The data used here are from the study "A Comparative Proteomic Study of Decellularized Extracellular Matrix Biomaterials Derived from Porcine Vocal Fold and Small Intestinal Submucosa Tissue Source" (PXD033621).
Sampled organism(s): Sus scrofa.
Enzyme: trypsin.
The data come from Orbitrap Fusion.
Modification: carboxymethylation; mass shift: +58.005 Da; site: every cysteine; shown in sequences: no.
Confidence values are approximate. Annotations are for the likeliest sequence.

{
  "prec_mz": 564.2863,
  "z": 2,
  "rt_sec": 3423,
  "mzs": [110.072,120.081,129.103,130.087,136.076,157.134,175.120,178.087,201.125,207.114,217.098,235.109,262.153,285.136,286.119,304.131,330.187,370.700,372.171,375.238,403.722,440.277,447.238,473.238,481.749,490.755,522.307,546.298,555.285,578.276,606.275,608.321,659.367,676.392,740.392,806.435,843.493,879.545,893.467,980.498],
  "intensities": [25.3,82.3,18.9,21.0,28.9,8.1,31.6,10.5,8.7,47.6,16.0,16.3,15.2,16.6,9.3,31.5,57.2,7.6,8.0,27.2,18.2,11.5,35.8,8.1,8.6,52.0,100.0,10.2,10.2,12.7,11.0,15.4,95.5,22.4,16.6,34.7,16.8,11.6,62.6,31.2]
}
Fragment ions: 522.307 (y4+), 659.367 (y5+), 120.081 (immonium F), 893.467 (y7+), 330.187 (y5++), 490.755 (y8++), 207.114 (a2+), 447.238 (y7++), 806.435 (y6+), 175.120 (y1+), 304.131 (b3-H2O+), 980.498 (y8+), 375.238 (y3+), 110.072 (immonium H), 403.722 (y6++), 285.136 (internal FH), 235.109 (b2+), 217.098 (b2-H2O+), 262.153 (y2+), 578.276 (a5+), 606.275 (b5+), 555.285 (p-H2O++), 201.125 (internal LS), 481.749 (y8-H2O++), 372.171 (internal SFH)
Interpretation: FSSFHFLSR
How sure: 0.99
Calculated monoisotopic mass: 1126.5560 Da
Precursor error: +1.8 ppm
Cleavages seen: 8 of 8
Precursor neutral mass: 1126.558 Da
Order taken from the database: none